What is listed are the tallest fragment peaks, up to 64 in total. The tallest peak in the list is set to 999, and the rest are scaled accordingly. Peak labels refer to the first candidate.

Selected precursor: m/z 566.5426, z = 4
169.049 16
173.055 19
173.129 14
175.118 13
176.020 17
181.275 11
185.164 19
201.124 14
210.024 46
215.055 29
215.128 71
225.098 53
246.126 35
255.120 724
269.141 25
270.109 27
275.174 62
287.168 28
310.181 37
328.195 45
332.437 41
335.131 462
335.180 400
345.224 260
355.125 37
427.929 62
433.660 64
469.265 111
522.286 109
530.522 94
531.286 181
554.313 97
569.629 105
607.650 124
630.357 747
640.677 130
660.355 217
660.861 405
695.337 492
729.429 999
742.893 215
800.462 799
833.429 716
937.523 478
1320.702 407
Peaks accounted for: 175.12 is y1 +R; 345.22 is y3 +GL; 531.29 is y5 +AD; 630.36 is y6 +V; 729.43 is y7 +V; 800.46 is y8 +A; 937.52 is y9 +H; 469.27 is y9^2+; 554.31 is y11^2+ +GI; 660.36 is y13^2+ +PD; 569.63 is y16^3+ +SHY; 173.06 is b2 +GD; 328.20 is y3-NH3; 173.13 is internal TV-CO; 201.12 is internal TV; 225.10 is internal SH; 270.11 is internal PDG
Plausible peptides:
1. GDATVLSHYPDGIHAVVADGLR (99%)
Monoisotopic mass: 2262.1393 Da; Precursor mass error: +0.9 ppm; Measured neutral mass: 2262.141 Da

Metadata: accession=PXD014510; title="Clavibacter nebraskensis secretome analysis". Sample from Clavibacter nebraskensis NCPPB 2581. Recorded for this sample: material: bacterial secretome; strain: DOAB232 (weakly aggressive); medium: tomato xylem sap (non-host). The proteins were cleaved with trypsin. Instrument for these spectra: Q Exactive.